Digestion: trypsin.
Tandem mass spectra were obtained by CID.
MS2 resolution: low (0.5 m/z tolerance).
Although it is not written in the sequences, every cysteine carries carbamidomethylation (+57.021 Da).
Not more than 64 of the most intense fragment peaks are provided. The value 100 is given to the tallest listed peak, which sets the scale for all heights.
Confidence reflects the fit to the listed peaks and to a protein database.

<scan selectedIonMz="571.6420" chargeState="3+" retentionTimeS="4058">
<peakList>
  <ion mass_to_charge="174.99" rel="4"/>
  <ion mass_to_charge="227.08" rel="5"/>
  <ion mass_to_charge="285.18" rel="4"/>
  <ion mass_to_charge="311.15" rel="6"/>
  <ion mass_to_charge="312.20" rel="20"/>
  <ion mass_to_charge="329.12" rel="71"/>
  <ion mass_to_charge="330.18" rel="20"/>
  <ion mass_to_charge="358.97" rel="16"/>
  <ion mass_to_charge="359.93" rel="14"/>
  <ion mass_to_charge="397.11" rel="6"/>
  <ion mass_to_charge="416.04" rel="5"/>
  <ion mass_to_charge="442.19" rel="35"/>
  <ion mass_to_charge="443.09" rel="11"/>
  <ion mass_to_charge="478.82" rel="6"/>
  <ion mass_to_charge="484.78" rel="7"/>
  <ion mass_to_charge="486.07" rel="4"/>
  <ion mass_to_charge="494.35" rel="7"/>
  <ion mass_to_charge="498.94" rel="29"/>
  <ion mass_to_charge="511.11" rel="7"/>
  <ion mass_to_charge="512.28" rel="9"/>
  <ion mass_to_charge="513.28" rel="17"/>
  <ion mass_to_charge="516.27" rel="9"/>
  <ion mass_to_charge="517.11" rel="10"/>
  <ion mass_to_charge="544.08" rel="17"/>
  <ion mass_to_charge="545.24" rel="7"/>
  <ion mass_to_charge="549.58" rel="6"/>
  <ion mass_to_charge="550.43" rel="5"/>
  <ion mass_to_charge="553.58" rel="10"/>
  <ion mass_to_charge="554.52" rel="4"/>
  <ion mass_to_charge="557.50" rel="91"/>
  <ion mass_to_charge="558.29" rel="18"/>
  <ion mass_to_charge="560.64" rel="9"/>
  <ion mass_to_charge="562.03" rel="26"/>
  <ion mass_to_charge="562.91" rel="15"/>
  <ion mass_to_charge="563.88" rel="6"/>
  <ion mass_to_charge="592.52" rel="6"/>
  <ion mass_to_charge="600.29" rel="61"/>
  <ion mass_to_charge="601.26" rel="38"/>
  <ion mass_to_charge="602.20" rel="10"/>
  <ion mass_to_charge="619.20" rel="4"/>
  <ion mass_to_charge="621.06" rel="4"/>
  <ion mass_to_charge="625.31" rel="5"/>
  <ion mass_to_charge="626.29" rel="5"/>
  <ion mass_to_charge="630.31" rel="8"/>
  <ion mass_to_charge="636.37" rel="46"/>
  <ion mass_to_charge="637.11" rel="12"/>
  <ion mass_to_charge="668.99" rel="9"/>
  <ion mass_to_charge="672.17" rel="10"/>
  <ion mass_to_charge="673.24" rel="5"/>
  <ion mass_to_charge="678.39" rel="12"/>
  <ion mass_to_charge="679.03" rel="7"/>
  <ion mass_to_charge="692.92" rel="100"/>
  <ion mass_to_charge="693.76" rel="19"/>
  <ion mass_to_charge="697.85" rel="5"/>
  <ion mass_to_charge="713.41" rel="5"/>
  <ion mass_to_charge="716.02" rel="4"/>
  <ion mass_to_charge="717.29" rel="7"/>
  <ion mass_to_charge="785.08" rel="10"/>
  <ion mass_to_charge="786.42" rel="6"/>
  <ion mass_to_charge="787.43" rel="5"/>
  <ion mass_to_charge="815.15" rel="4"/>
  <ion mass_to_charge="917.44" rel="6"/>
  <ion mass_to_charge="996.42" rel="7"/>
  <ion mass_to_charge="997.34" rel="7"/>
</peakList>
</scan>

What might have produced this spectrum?
KEWGVPADLFGALPGR
Probability correct: 99%
Runners-up: n/a

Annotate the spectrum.
174.99 -> y1 | 329.12 -> y3 | 442.19 -> y4 | 513.28 -> y5 | 717.29 -> y7 | 557.50 -> y11++ | 600.29 -> b5 | 996.42 -> b9 | 498.94 -> b9++ | 636.37 -> b12++ | 692.92 -> b13++ | 311.15 -> y3-H2O | 312.20 -> y3-NH3 | 443.09 -> y4 isotope